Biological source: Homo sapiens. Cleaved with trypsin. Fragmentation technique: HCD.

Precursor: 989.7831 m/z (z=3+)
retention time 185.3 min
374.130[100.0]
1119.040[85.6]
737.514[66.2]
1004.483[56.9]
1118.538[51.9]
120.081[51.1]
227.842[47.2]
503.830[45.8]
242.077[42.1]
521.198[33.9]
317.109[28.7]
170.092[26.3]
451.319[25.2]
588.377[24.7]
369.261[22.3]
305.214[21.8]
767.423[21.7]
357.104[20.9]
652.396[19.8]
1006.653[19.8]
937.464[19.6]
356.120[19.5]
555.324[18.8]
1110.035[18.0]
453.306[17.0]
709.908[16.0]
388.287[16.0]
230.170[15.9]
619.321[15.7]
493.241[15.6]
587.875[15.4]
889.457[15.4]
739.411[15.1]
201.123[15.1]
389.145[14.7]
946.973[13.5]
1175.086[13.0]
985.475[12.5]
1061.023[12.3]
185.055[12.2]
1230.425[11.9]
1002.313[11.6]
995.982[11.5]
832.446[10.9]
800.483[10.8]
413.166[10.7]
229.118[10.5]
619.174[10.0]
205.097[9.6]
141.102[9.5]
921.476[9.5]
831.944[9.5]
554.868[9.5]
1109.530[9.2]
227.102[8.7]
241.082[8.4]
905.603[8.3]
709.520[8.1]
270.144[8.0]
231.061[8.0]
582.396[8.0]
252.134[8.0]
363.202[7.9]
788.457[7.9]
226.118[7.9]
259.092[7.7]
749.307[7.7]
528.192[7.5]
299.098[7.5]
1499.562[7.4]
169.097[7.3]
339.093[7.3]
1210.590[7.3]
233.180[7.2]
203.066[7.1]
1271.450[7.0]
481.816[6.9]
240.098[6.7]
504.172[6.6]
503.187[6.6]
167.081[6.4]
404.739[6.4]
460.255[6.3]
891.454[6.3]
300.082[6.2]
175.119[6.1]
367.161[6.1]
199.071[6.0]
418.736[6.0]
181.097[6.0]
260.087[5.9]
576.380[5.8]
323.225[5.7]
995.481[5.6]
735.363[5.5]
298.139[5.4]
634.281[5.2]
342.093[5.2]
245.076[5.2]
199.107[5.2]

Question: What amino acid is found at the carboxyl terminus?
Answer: Residue: asparagine (N).

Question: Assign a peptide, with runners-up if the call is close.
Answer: [+304.2071]-K[+304.2071]PATPAEDDEDDDIDLFGS[+79.9663]DN
Chance of being right: 99%

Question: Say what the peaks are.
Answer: imm. F at 120.08, int(PA-CO) at 141.10, int(PA) at 169.10, int(TP-H2O) at 181.10, int(TP) at 199.11, int(DI-CO) at 201.12, int(FG) at 205.10, int(DI) at 229.12, y2-NH3 at 231.06, int(ED) at 245.08, int(PAT-H2O) at 252.13, int(PAT) at 270.14, int(PAE) at 298.14, tag ion at 305.21, y3-H3PO4 at 317.11, b1^2+ at 369.26, y4-H3PO4 at 374.13, int(PAED) at 413.17, b3^2+ at 453.31, b4^2+ at 503.83, y5-H3PO4 at 521.20, int(PAEDD) at 528.19, b6^2+ at 587.88, y5 at 619.17, y6-H3PO4 at 634.28, b7^2+ at 652.40, a1 at 709.52, b8^2+ at 709.91, b1 at 737.51, y7-H3PO4 at 749.31, b9^2+ at 767.42, b10^2+ at 831.94, b10^2+ isotope at 832.45, b11^2+ at 889.46, b3 at 905.60, b12^2+ at 946.97, b13-H2O^2+ at 995.48, b13-H2O^2+ isotope at 995.98, b13^2+ at 1004.48, b4 at 1006.65, b14^2+ at 1061.02, b15-H2O^2+ at 1109.53, b15-NH3^2+ at 1110.04, b15^2+ at 1118.54, b15^2+ isotope at 1119.04, b16^2+ at 1175.09

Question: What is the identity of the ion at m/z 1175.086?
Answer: The identity of the m/z 1175.086 peak is b16^2+: the first 16 residues (KPATPAEDDEDDDIDL), charge 2+.